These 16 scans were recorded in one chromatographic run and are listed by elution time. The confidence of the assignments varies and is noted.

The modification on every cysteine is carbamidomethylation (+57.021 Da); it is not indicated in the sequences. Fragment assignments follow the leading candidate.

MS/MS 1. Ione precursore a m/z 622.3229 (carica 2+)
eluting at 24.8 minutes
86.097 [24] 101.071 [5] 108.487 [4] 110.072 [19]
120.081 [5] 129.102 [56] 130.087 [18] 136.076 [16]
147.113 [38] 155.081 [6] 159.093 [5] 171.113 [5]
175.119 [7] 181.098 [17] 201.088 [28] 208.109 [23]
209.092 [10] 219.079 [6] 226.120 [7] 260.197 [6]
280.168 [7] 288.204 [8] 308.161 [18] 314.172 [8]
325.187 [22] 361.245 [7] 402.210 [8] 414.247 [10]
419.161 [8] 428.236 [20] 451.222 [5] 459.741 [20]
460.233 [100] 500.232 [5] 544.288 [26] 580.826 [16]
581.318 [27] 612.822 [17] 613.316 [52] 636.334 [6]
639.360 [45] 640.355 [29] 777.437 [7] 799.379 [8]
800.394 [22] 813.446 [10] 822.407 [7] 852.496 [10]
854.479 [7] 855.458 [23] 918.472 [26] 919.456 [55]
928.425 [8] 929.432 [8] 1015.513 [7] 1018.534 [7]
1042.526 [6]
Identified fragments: y1 +K (147.113); y2 +L (260.197); y3 +T (361.245); y5 +QM(ox) (636.334); y7 +GQ(deam) (822.407); y8 +P (919.456); y8++ (460.233); y9 +V (1018.534); b2 +QP (226.120); b3 +V (325.187); y1-H2O (129.102); y1-NH3 (130.087); y8-CH4SO (855.458); y8-H2O++ (451.222); b2-H2O (208.109); b2-NH3 (209.092); b3-NH3 (308.161); a1 (101.071); precursor-H2O++ (613.316); PG internal (155.081); Imm-L/I (86.097)
Assignment: QPVPGQ(deam)QM(ox)TLK
Assignment confidence: strong
Next best: QPVPGQQ(deam)M(ox)TLK (very weak)
Same sequence; the site is what is uncertain.

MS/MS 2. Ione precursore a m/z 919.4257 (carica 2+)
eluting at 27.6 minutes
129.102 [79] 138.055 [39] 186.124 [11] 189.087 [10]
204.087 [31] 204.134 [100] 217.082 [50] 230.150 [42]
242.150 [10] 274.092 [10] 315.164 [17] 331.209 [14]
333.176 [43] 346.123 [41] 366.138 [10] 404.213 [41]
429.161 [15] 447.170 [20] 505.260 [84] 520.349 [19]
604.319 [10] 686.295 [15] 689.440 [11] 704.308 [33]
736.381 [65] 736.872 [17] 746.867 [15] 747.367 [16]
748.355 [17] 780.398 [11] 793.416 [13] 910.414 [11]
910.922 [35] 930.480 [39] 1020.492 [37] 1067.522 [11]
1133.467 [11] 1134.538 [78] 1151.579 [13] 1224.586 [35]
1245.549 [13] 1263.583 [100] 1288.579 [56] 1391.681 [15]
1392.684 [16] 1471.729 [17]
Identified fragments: y2 +GK (204.134); y3 +E (333.176); y4 +A (404.213); y5 +T (505.260); y10 (1020.492); y11 +N (1134.538); y12 +E (1263.583); y13 +K (1391.681); y14++ +T (746.867); b2 +SE (217.082); b3 +E (346.123); b4 +T (447.170); b6 +KE (704.308); b10 (1133.467); y1-H2O (129.102); y2-H2O (186.124); y3-H2O (315.164); b4-H2O (429.161); b6-H2O (686.295); a2 (189.087); precursor-H2O++ (910.414); precursor-NH3++ (910.922); TK internal (230.150); y14++ iso1 (747.367); y13 iso1 (1392.684)
Assignment: SEETKENE(-h2o)GFTVTAEGK
Assignment confidence: moderate
Next best: SEETKENEGFT(-h2o)VTAEGK (very weak)
Same sequence; the site is what is uncertain.

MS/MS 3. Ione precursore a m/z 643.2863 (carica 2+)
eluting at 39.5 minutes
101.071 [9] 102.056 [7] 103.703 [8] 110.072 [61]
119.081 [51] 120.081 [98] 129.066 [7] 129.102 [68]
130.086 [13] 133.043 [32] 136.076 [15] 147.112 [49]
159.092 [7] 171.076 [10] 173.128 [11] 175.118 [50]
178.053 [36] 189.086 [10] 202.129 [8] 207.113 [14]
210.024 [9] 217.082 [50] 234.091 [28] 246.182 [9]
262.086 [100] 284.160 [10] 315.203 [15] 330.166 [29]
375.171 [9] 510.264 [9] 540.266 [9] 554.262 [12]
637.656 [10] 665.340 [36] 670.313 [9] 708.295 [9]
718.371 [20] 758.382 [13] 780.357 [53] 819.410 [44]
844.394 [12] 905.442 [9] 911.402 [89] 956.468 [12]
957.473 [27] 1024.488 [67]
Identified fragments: y1 +R (175.118); y6 (665.340); y7 +N(deam) (780.357); y8 +M (911.402); y9 +I (1024.488); b2 +TC (262.086); b3 +I (375.171); a2 (234.091); Imm-C(cam) (133.043); Imm-Y (136.076)
Assignment: TCIMN(deam)NGVGYR
Assignment confidence: strong

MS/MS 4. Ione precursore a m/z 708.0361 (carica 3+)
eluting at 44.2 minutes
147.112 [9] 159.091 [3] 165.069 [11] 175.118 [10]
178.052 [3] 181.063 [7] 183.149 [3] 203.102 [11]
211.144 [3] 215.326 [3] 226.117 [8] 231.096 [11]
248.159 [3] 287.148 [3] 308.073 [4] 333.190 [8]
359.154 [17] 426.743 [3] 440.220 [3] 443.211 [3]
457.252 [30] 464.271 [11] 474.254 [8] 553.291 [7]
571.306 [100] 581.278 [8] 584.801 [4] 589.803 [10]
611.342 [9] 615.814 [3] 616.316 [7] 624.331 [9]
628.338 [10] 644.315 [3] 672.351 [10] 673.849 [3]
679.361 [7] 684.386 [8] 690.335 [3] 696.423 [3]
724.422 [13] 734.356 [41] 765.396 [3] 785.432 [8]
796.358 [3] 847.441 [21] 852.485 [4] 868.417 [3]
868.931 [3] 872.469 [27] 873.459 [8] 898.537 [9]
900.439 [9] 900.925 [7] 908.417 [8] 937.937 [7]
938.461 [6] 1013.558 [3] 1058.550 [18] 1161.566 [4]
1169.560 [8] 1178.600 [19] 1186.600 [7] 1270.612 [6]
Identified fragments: y1 +R (175.118); y4 +PGQ (457.252); y6 +YN (734.356); y7 +I (847.441); y10 +D(-h2o)QP (1169.560); y11 +T (1270.612); b4 (464.271); b5 +F (611.342); b6 +L (724.422); b7 +Q (852.485); b7++ (426.743); b10 +TD(-h2o)Q (1178.600); b10++ (589.803); y4-NH3 (440.220); b10-NH3 (1161.566); a6 (696.423); PI-CO internal (183.149); PI internal (211.144); QP internal (226.117)
Assignment: RGHLFLQTD(-h2o)QPIYNPGQR
Assignment confidence: moderate
Next best: RGHLFLQT(-h2o)DQPIYNPGQR (very weak)
Same sequence; the site is what is uncertain.

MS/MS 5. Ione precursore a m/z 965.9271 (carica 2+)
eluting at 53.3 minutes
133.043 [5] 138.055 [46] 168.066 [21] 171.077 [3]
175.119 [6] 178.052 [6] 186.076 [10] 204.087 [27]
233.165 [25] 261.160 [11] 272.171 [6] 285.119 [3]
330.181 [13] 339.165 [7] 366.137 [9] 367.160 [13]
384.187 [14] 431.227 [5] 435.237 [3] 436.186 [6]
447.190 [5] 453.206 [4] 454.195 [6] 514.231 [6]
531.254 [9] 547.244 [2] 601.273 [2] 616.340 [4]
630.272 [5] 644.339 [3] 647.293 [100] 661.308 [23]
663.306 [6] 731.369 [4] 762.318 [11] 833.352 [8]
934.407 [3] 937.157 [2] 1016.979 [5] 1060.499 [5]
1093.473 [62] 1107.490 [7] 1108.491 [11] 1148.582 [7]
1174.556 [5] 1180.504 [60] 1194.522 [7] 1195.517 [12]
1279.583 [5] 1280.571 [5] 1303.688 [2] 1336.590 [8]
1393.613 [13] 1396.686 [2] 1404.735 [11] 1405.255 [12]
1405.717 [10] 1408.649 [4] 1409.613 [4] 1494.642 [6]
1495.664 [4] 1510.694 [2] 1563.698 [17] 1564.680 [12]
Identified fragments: no ion series assigned
Assignment: unidentified

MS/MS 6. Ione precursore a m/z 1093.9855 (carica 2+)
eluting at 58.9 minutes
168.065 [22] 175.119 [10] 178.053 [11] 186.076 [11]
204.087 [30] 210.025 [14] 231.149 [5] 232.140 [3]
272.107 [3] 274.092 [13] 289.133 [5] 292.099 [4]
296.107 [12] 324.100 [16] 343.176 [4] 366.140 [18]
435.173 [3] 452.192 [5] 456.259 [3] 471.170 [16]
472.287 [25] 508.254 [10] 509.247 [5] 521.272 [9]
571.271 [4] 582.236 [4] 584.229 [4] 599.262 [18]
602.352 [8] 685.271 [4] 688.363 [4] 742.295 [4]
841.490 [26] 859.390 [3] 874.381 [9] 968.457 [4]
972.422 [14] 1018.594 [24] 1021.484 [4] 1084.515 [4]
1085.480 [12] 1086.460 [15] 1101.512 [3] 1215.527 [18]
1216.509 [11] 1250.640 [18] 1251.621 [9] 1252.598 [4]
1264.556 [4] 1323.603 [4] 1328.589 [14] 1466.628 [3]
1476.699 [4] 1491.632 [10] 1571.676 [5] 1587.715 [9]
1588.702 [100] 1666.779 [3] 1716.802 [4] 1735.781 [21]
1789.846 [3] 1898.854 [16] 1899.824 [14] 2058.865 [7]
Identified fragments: y1 +R (175.119); y2 +G (232.140); y4 +NY (509.247); y8 (972.422); y9 +N (1086.460); y11 +LE (1328.589); y12 +Y (1491.632); y13 +P (1588.702); y14 +F (1735.781); y15 +Y (1898.854); y16 +C (2058.865); b2 +KC (289.133); b3 +Y (452.192); b4 +F (599.262); b6 +PY (859.390); b8 +LE (1101.512); b9 +N (1215.527); y13-NH3 (1571.676); b2-NH3 (272.107); b3-NH3 (435.173); b4-NH3 (582.236); a4 (571.271); precursor-NH3++ (1085.480); CY-CO internal (296.107); CY internal (324.100); CYF internal (471.170); FPYL internal (521.272)
Assignment: KCYFPYLENGYNQ(deam)NYGR
Assignment confidence: moderate
Next best: KCYFPYLENGYN(deam)QNYGR (very weak)
Same sequence; the site is what is uncertain.

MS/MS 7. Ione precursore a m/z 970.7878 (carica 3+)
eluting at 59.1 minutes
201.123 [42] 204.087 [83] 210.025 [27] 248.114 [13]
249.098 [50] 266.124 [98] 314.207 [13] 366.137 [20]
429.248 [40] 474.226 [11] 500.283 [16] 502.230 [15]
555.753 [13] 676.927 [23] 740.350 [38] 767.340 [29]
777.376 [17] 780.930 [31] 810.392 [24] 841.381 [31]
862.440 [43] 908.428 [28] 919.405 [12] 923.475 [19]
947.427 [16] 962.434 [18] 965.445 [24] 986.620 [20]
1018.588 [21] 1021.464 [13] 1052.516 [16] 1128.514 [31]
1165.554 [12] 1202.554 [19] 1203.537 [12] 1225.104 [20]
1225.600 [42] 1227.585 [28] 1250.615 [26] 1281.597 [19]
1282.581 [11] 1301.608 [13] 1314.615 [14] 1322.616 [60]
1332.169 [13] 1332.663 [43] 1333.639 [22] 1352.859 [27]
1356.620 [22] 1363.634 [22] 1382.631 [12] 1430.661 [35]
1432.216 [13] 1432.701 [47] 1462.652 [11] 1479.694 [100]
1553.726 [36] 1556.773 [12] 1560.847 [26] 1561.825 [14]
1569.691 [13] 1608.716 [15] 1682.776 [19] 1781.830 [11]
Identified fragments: no ion series assigned
Assignment: none found

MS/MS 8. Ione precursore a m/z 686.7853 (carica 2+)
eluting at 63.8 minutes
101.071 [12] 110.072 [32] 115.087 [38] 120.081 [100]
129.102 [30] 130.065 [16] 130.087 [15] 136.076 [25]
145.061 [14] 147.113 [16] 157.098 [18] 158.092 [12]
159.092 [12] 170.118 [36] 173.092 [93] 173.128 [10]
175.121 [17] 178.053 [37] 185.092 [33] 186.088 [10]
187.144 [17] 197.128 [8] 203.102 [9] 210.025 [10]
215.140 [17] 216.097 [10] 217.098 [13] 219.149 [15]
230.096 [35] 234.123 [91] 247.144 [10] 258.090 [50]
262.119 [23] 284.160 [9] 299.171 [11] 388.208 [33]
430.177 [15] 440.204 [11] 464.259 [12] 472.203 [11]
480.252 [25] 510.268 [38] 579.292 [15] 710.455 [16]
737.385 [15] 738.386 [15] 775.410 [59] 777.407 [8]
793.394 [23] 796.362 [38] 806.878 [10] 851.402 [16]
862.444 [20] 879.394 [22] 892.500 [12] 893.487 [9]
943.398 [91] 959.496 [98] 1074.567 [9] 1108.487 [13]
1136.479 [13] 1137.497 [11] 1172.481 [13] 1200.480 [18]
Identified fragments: y2 +PG (173.092); y4 +PC (430.177); b6 (796.362); b7 +M(ox) (943.398); b7++ (472.203); b9 +PC (1200.480); b7-CH4SO (879.394); b9-CH4SO (1136.479); a9 (1172.481); Imm-F (120.081); Imm-Y (136.076)
Assignment: DVRDYFM(ox)PCPG
Assignment confidence: very weak

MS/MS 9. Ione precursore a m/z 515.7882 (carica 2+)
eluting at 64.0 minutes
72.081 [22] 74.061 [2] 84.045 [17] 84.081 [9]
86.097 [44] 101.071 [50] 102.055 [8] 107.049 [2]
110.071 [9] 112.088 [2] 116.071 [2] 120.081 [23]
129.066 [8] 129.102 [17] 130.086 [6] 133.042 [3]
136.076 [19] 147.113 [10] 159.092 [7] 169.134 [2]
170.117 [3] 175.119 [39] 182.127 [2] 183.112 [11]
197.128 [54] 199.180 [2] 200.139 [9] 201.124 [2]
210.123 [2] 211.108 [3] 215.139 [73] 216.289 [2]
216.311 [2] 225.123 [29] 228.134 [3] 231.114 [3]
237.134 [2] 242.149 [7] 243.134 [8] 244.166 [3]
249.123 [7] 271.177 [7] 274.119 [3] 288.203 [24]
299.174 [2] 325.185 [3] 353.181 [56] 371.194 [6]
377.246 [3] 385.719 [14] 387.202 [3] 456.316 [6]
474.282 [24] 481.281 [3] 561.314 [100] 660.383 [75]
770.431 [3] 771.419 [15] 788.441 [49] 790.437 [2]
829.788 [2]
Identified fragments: y1 +K (147.113); y5 (561.314); y6 +V (660.383); y7 +Q (788.441); b2 +Q(deam)L (243.134); b3 +Q (371.194); y1-H2O (129.102); y1-NH3 (130.086); y7-NH3 (771.419); b2-H2O (225.123); b3-H2O (353.181); a1 (102.055); a2 (215.139); PV-CO internal (169.134); PV internal (197.128); QV-CO internal (200.139); QV internal (228.134); LQ internal (242.149); QVA internal (299.174); Imm-V (72.081); Imm-Q-NH3 (84.045); Imm-K-NH3 (84.081); Imm-L/I (86.097); Imm-Q (101.071)
Assignment: Q(deam)LQVAM(ox)PVK
Assignment confidence: strong

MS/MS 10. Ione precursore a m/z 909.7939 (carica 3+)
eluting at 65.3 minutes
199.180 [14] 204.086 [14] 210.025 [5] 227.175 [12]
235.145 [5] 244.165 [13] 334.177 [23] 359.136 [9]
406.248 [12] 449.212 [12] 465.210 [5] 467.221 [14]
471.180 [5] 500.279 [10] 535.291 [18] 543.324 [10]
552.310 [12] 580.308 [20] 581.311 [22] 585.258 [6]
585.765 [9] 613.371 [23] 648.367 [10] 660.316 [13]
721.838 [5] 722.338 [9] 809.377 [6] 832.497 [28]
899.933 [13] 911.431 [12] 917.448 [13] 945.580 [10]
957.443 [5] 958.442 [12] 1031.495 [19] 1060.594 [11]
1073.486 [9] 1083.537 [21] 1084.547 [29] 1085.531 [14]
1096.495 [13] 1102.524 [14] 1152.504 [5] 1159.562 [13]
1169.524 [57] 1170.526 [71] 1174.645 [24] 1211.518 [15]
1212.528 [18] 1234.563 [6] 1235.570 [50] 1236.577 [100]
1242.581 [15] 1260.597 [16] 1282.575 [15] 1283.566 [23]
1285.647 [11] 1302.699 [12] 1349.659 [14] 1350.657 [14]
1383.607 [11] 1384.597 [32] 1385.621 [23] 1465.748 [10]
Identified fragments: y3 +MKK (406.248); y4 +E (535.291); y5 +I (648.367); y7 +AL (832.497); y8 +I (945.580); y9 +D (1060.594); y10 +N (1174.645); y11 +Q (1302.699); y12 +Y (1465.748); b2 +II (227.175); b7 (917.448); b8 +N (1031.495); b9 +A (1102.524); b10 +G (1159.562); b11 +T (1260.597); b11-H2O (1242.581); a2 (199.180)
Assignment: IIFHENYNAGTYQNDIALIEMKK isolated at M+2
Assignment confidence: very strong

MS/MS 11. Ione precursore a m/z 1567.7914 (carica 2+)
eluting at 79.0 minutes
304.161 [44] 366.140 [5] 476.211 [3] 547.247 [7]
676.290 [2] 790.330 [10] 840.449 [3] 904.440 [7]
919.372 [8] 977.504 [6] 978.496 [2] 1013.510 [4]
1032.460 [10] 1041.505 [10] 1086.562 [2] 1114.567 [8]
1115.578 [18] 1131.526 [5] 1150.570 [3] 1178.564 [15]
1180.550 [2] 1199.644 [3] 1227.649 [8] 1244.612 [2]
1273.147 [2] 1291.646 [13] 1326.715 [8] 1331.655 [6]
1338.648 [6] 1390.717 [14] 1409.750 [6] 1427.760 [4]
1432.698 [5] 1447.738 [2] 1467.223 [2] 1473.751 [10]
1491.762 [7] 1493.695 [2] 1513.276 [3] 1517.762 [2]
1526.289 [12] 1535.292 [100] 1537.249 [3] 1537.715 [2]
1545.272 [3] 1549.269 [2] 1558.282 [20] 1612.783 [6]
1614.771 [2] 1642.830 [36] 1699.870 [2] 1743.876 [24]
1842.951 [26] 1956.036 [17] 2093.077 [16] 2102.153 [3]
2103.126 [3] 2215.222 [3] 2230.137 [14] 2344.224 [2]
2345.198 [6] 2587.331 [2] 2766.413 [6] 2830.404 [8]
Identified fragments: y2 +ER (304.161); y4 +GD (476.211); y5 +A (547.247); y6 +E (676.290); y7 +N (790.330); y8 +E (919.372); y9 +I (1032.460); y10 +V (1131.526); y11 +L (1244.612); y12 +S (1331.655); y13 +T (1432.698); y15 +PL (1642.830); y16 +T (1743.876); y17 +V (1842.951); y18 +I (1956.036); y19 +H (2093.077); y20 +H (2230.137); y20++ (1115.578); y21 +D (2345.198); y23++ +SL (1273.147); y26++ +LQM(ox) (1467.223); b8 (904.440); b9 +H (1041.505); b10 +H (1178.564); b11 +I (1291.646); b12 +V (1390.717); b13 +T (1491.762); b19 (2102.153); b20 +I (2215.222); b23 +ENE (2587.331); b26 +AGD (2830.404); b8-CH4SO (840.449); b9-CH4SO (977.504); b10-CH4SO (1114.567); b11-CH4SO (1227.649); b12-CH4SO (1326.715); b13-CH4SO (1427.760); b13-H2O (1473.751); a9 (1013.510); a10 (1150.570); precursor-CH4SO++ (1535.292); precursor-H2O++ (1558.282)
Assignment: SILQM(ox)SLDHHIVTPLTSLVIENEAGDER isolated at M+1
Assignment confidence: very strong

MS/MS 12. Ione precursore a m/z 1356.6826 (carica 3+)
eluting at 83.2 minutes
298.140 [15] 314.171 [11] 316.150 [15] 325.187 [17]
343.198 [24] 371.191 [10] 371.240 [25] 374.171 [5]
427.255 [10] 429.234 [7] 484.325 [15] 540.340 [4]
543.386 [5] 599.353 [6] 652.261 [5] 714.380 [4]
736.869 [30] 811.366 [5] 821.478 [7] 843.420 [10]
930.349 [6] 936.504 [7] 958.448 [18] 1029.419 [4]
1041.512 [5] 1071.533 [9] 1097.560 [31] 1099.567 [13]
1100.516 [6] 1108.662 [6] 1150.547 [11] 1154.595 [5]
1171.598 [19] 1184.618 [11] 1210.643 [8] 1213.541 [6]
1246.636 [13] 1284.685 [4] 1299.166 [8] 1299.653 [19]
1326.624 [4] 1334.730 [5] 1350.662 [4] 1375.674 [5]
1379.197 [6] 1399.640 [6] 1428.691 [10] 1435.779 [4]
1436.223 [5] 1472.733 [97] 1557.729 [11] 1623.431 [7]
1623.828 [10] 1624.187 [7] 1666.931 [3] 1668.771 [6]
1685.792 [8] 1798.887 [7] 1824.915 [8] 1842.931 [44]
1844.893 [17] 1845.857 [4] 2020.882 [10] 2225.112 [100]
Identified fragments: y5 (543.386); y7 +YD (821.478); y8 +D (936.504); y9 +Y (1099.567); y10 +F (1246.636); y11 +E (1375.674); y12 +P (1472.733); y12++ (736.869); y16 (1842.931); b14 (1685.792); b15 +I (1798.887); y16-H2O (1824.915); y25-NH3++ (1428.691); b14-NH3 (1668.771); EAGI internal (371.191); PEF internal (374.171); PEFYD internal (652.261)
Assignment: DLEIEVVLFHPN(deam)YN(deam)INGKKEAGIPEFYDYDVALIK
Assignment confidence: weak

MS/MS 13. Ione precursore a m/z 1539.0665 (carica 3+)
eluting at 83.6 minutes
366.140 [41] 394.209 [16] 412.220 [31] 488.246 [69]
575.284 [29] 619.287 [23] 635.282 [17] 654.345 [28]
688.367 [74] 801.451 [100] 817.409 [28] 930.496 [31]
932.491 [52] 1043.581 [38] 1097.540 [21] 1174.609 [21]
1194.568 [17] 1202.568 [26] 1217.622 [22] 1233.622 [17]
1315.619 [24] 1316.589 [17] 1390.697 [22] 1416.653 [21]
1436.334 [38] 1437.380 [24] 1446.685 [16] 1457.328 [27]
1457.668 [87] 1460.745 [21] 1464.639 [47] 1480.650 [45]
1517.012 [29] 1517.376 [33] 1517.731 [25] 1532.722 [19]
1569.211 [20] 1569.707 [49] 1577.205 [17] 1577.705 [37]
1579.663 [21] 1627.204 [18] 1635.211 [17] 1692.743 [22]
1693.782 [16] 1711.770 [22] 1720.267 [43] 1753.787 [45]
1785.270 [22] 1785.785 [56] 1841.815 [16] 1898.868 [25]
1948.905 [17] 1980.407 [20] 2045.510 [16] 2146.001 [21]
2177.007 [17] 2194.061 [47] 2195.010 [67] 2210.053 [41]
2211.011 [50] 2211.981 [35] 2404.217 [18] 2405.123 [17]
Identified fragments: y4 (488.246); y5 +M(ox) (635.282); y12 (1480.650); y18 (2211.011); y27++ (1577.705); y28++ +D (1635.211); y30++ +GL (1720.267); y31++ +M (1785.785); y33++ +LI (1898.868); y34++ +Y (1980.407); y38+++ (1457.668); b6 (654.345); b7 +Y (817.409); b8 +L (930.496); b9 +I (1043.581); b10 +M (1174.609); y30-NH3++ (1711.770); y31-CH4SO++ (1753.787); y38-H2O++ (2177.007); precursor-NH3+++ (1532.722); EPGK internal (412.220); PGKEY internal (575.284); PGKEYL internal (688.367)
Assignment: LEPGKEYLIMGLDGATYDLEGHPQ(deam)YLLDSNSWIEEM(ox)PSER isolated at M+2
Assignment confidence: weak
Next best: LEPGKEYLIM(ox)GLDGATYDLEGHPQYLLDSNSWIEEMPSER isolated at M+3 (very weak)

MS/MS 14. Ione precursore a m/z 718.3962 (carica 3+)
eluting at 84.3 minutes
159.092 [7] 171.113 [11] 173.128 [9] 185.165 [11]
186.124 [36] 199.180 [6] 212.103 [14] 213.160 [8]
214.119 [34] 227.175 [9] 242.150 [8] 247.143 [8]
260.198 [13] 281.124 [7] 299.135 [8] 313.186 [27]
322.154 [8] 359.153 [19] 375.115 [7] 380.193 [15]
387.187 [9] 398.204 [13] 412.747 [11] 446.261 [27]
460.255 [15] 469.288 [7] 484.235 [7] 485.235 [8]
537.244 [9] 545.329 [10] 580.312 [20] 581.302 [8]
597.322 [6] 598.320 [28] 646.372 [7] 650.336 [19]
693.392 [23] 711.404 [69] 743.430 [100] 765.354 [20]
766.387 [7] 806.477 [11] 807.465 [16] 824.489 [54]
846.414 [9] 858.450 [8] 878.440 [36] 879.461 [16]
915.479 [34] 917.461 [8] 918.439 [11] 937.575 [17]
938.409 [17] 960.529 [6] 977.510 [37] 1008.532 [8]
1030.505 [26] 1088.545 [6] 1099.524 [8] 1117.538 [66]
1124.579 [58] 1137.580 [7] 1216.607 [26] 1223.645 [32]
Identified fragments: y2 +LK (260.198); y4 +GE (446.261); y5 +V (545.329); y6 +T (646.372); y7 +P (743.430); y8 +D (858.450); y9 +G (915.479); y10 +D (1030.505); y11 +S (1117.538); y12 +V (1216.607); b2 +PN (212.103); b3 +S (299.135); b4 +V (398.204); b5 +S (485.235); b6 +L (598.320); b7 +I (711.404); b8 +I (824.489); b9 +L (937.575); y11-H2O (1099.524); b3-H2O (281.124); b4-H2O (380.193); b6-H2O (580.312); b7-H2O (693.392); b8-H2O (806.477); b8-NH3 (807.465); LV-CO internal (185.165); LI-CO internal (199.180); LV internal (213.160); LI internal (227.175); VSDG internal (359.153); SDGD internal (375.115); TVGE internal (387.187); PTVGEL internal (597.322)
Assignment: PNSVSLIILVSDGDPTVGELK
Assignment confidence: very strong

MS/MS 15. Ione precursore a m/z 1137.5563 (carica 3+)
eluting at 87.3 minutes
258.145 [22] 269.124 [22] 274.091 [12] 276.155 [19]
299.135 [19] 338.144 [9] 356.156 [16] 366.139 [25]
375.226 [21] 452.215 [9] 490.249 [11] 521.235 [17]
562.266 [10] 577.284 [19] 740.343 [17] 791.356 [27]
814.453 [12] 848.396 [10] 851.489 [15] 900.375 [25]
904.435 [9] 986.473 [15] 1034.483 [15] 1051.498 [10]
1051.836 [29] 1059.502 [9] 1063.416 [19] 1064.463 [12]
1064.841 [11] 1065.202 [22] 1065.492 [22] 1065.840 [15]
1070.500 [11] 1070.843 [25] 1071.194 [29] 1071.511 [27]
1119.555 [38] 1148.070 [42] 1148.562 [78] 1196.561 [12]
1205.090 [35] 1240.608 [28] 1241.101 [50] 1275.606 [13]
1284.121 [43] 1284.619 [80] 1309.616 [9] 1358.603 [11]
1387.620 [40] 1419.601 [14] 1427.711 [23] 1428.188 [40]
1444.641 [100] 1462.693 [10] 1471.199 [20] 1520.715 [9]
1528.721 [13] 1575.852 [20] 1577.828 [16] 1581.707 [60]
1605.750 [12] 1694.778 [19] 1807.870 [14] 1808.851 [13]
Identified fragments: y2 +EK (276.155); y3 +V (375.226); y4 +D (490.249); y5 +S (577.284); y6 +Y (740.343); y7 +C (900.375); y11 (1387.620); y12 +G (1444.641); y13 +H (1581.707); y13++ (791.356); y14 +I (1694.778); y15 +L (1807.870); y15++ (904.435); y19++ (1119.555); y20++ +G (1148.070); y21++ +N (1205.090); y22++ +A (1240.608); y23++ +S (1284.121); y29+++ (1065.840); y2-H2O (258.145); y21-NH3++ (1196.561); y23-NH3++ (1275.606); b14-H2O (1309.616); GPN internal (269.124); PNS internal (299.135); GPNS internal (356.156); y20++ iso1 (1148.562); y22++ iso1 (1241.101); y23++ iso1 (1284.619)
Assignment: KSLGPNSCSANGPGLYLIHGPNLYCYSDVEK
Assignment confidence: strong

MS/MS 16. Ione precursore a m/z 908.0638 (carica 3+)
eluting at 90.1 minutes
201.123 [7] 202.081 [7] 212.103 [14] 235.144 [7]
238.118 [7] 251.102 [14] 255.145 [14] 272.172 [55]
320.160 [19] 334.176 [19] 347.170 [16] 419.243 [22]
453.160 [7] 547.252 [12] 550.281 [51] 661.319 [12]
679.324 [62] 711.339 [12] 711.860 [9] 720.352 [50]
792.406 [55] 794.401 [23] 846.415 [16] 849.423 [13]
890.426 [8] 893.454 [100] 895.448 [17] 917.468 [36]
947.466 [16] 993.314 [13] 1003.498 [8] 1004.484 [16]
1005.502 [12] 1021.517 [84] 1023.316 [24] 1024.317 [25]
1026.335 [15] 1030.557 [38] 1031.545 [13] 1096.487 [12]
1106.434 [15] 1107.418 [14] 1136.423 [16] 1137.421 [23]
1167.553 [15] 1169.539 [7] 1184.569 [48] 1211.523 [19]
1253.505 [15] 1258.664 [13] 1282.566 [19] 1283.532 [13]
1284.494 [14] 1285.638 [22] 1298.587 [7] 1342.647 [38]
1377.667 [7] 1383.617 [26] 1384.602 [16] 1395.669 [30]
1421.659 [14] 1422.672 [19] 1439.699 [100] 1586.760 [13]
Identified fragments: y2 +PR (272.172); y3 +F (419.243); y4 +M (550.281); y5 +E (679.324); y6 +L (792.406); y7 +T (893.454); y8 +Q (1021.517); y9 +Y (1184.569); y10 +T (1285.638); y11 +G (1342.647); y12 +P (1439.699); y12++ (720.352); y13 +F (1586.760); y21++ (1283.532); b3 +GVY (320.160); b9 (1023.316); b10 +I (1136.423); y2-NH3 (255.145); y5-H2O (661.319); y8-H2O (1003.498); y8-NH3 (1004.484); y9-NH3 (1167.553); y12-NH3 (1422.672); y12-H2O++ (711.339); YS internal (251.102); YSSD internal (453.160); PGTYQ internal (547.252); b9 iso1 (1024.317)
Assignment: GVYSSDVFDIFPGTYQTLEMFPR, carrying an iron(III) ion in place of three protons (+52.911 Da) at an undetermined site
Assignment confidence: strong

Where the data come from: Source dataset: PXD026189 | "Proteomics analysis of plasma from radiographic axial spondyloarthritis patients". Species of origin: Homo sapiens. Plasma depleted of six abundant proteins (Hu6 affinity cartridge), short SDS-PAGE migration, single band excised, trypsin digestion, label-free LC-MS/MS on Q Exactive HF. Sample details: material: depleted plasma; treatment: adalimumab; clinical group: axial spondyloarthritis, non-responder. Proteins were proteolysed with trypsin. Acquired on Q Exactive HF.